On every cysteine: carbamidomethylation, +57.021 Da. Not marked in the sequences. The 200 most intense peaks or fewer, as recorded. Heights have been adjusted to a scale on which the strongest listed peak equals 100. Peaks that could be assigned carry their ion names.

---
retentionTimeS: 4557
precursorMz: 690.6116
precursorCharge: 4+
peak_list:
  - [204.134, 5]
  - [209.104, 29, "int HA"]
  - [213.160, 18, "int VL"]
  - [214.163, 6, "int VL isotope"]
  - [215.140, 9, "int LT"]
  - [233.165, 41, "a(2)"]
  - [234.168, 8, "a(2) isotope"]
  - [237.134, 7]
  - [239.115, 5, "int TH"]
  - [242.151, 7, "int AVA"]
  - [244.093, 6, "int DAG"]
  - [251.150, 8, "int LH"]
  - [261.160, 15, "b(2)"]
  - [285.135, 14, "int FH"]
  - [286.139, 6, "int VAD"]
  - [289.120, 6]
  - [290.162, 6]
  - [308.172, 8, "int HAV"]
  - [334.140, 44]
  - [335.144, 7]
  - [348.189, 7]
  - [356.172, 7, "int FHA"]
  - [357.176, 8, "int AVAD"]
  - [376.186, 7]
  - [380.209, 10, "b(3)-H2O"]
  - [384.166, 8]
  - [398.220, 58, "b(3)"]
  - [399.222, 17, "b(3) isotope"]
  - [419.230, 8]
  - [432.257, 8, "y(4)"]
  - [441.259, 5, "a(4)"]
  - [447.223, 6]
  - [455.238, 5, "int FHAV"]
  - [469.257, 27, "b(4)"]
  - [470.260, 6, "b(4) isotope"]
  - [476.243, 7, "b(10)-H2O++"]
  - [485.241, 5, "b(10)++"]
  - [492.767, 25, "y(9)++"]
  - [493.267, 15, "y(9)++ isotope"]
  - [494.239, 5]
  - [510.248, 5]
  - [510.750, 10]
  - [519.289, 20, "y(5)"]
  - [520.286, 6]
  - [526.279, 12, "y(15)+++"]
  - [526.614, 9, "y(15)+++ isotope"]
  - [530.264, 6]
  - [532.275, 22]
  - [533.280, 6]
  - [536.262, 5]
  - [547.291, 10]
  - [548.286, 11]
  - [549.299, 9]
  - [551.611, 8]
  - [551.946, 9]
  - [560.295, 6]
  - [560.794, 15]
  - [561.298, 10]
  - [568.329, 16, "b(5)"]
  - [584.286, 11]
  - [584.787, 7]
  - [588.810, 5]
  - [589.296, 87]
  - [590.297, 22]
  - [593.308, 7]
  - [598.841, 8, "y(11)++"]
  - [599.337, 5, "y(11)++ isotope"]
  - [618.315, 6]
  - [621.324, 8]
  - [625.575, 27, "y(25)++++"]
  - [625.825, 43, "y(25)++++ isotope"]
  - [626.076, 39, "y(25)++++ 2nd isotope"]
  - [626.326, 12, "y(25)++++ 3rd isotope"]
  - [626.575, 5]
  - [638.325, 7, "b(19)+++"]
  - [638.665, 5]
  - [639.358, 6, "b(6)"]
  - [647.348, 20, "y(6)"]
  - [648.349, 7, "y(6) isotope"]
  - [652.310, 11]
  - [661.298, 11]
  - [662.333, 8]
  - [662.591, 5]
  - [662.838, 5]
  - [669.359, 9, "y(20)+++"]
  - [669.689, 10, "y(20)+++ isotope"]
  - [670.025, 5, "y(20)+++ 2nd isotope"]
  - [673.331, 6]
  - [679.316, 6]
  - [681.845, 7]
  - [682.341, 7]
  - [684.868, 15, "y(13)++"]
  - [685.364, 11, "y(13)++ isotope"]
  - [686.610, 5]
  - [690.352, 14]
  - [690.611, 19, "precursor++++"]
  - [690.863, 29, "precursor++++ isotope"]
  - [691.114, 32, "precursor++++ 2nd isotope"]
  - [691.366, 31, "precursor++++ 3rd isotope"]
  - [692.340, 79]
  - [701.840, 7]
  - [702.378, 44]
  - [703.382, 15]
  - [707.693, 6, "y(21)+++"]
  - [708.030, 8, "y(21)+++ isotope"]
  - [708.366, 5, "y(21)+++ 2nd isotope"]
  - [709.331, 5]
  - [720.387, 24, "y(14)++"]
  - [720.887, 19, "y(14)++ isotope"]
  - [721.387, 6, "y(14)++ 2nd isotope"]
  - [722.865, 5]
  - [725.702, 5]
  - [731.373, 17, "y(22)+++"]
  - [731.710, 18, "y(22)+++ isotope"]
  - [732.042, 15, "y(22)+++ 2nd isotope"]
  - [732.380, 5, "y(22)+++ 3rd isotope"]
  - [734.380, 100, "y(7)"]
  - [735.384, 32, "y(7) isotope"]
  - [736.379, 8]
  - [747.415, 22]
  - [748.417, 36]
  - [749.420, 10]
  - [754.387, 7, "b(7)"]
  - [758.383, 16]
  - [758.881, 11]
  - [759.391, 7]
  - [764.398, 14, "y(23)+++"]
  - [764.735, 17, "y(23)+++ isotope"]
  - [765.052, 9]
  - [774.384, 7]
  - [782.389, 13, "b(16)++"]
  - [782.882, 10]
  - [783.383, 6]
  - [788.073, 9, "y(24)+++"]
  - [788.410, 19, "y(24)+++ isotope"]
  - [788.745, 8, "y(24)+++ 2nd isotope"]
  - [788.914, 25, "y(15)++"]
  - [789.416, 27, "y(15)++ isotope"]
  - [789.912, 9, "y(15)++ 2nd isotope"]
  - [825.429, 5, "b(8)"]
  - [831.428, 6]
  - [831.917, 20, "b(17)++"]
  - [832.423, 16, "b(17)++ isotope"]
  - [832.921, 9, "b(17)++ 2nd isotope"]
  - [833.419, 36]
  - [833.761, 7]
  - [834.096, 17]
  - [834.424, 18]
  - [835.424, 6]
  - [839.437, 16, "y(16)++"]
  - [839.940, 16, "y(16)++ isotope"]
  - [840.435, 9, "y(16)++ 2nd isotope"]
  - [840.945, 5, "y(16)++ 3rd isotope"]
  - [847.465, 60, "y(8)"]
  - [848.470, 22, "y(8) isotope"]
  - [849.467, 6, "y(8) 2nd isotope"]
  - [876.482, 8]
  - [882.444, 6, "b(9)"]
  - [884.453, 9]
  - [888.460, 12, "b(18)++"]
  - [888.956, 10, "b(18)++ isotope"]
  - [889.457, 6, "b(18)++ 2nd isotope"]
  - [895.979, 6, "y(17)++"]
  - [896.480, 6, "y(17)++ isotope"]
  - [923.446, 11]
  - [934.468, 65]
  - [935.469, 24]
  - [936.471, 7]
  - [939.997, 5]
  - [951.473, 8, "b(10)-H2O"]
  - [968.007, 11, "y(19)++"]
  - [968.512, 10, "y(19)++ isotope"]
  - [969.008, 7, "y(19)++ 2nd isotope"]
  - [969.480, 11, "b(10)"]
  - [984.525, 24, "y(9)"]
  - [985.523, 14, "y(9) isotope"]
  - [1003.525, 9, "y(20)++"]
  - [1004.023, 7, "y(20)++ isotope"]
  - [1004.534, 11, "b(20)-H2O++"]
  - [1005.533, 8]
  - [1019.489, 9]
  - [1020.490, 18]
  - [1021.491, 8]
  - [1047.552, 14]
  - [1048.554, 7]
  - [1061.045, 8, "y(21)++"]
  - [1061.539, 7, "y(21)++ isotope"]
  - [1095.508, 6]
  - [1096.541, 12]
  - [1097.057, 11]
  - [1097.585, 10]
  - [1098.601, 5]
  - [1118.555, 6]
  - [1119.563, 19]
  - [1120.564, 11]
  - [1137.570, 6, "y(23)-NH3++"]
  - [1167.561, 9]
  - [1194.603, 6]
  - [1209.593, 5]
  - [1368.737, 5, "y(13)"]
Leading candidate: IFHAVADAGSLTHAGDVLHLSQSAVSR - 99%
PTMs: none
Matched intensity: 57%
Organism: Paracoccus denitrificans
Stretches of unproven order: I1-F2, G15-D16, A24-R27

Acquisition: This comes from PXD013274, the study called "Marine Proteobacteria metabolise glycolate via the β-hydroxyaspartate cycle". The sample originates from Paracoccus denitrificans PD1222. Sample details: strain: PD1222; material: cells; time: mid-exponential phase; extract: SDS lysate, tryptic peptides (SP3). Protein digestion was performed with trypsin. Which instrument? Q Exactive.